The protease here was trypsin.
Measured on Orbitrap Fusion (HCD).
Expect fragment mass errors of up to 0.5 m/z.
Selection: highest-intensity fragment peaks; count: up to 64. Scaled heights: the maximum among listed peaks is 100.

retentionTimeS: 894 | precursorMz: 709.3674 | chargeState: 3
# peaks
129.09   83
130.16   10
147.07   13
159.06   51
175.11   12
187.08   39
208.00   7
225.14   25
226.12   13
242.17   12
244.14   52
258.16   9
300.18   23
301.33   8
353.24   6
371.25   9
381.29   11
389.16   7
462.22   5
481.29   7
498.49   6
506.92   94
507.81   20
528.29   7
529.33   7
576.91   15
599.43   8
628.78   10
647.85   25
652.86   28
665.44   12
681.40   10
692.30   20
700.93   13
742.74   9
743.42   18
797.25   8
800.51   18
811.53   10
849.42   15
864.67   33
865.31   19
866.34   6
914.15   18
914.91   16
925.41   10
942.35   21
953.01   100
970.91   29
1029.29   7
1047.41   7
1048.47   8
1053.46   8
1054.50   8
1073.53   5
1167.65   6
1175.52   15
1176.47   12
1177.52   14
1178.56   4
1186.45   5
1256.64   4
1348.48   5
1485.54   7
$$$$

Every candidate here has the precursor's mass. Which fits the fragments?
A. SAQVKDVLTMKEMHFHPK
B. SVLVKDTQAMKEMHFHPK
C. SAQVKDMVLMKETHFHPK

Candidate B: SVLVKDTQAMKEMHFHPK.

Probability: 99%
Explained peaks: 147.07 y1, 244.14 y2, 381.29 y3, 528.29 y4, 665.44 y5, 925.41 y7, 1053.46 y8, 628.78 y10²⁺, 692.30 y11²⁺, 742.74 y12²⁺, 800.51 y13²⁺, 864.67 y14²⁺, 914.15 y15²⁺, 970.91 y16²⁺, 187.08 b2, 300.18 b3, 743.42 b7, 1073.53 b10, 129.09 y1-H2O, 159.06 a2, 371.25 a4, 576.91 y14³⁺ or b15-H2O³⁺, 942.35 b9 or b16²⁺